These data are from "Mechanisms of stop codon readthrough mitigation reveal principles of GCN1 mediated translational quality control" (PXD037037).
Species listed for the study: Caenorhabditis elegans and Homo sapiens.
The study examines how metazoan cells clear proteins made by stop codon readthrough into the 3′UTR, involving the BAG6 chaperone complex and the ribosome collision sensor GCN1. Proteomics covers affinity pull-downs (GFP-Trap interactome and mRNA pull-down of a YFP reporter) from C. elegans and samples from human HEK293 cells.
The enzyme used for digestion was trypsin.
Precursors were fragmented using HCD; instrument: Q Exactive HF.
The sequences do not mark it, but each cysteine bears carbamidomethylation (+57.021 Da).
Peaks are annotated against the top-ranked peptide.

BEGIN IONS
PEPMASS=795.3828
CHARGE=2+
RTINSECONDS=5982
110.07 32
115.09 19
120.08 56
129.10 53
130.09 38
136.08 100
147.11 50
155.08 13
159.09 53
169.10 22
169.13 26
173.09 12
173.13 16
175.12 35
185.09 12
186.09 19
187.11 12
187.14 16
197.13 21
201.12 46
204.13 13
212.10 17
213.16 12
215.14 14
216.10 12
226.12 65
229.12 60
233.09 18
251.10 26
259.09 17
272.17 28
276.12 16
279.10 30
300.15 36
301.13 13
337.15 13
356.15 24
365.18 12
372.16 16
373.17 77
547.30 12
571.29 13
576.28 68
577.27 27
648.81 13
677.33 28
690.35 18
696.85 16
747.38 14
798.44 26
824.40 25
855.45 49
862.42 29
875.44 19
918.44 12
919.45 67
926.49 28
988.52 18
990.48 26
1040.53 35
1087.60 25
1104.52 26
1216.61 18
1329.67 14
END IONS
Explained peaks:
175.12  y1
272.17  y2
547.30  y4
862.42  y7
919.45  y8
990.48  y9
1104.52  y10
229.12  b2
300.15  b3
926.49  y9-CH4SO
1040.53  y10-CH4SO
201.12  a2
226.12  internal-AGP
372.16  internal-AWN
120.08  immonium F
159.09  immonium W
Candidates, best first:
- VEAWNAGPAM(+15.99)FQPR (99%)
Formula: C71H104N20O20S; Monoisotopic mass: 1588.7456 Da; Error: +3.4 ppm; Source protein: Mitochondrial Ribosomal Protein, Small (mrps-34, Q21601); Protein's organism: Caenorhabditis elegans; Order taken from the database: V1-E2, P8-M10, F11-Q12